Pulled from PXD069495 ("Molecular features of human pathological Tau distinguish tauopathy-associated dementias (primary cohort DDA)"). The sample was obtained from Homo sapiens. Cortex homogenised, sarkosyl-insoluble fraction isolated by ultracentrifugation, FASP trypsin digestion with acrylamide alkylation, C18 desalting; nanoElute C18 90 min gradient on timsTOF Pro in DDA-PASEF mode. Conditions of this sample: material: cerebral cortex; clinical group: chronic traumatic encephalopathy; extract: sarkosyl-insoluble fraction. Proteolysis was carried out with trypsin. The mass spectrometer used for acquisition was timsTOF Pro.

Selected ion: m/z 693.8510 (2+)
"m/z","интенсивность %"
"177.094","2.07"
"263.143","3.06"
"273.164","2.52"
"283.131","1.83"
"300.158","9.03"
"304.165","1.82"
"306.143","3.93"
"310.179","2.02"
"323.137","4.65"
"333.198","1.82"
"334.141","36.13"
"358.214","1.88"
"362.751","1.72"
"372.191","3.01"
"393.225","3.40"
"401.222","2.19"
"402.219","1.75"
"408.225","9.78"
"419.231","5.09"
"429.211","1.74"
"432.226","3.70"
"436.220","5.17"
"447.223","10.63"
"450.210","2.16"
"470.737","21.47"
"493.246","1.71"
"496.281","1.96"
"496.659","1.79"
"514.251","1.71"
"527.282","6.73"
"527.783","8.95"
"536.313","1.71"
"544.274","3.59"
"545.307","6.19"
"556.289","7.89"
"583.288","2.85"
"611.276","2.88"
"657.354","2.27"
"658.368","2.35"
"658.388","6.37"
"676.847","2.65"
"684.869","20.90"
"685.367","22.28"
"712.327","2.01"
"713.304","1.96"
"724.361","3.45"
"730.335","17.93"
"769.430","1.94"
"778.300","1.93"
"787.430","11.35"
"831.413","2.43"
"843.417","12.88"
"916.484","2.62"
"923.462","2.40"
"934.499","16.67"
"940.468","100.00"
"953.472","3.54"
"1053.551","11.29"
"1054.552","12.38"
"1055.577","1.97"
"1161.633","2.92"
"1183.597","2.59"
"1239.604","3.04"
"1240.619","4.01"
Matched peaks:
940.468: y7
334.141: b3
470.737: y7 2+
730.335: y5
843.417: y6
1054.552: y8 13C
1053.551: y8
447.223: b4
556.289: y4
527.282: y8 2+
419.231: a4
306.143: a3
544.274: b5
393.225: y3
1239.604: y10
583.288: y9-NH3 2+
831.413: b7
657.354: b6
713.304: y5-NH3
429.211: b4-H2O
Best match: FGELPLC[Propionamide]YFAR
Confidence in the match: high, 99%
Other candidates: none close
Molecular formula: C66H95N15O16S
Calculated mass: 1385.6802 Da
Mass error: +5.2 ppm
Protein match: TBC1 domain family member 24 (TBC1D24, Q9ULP9)
Specificity: one end was not made by the enzyme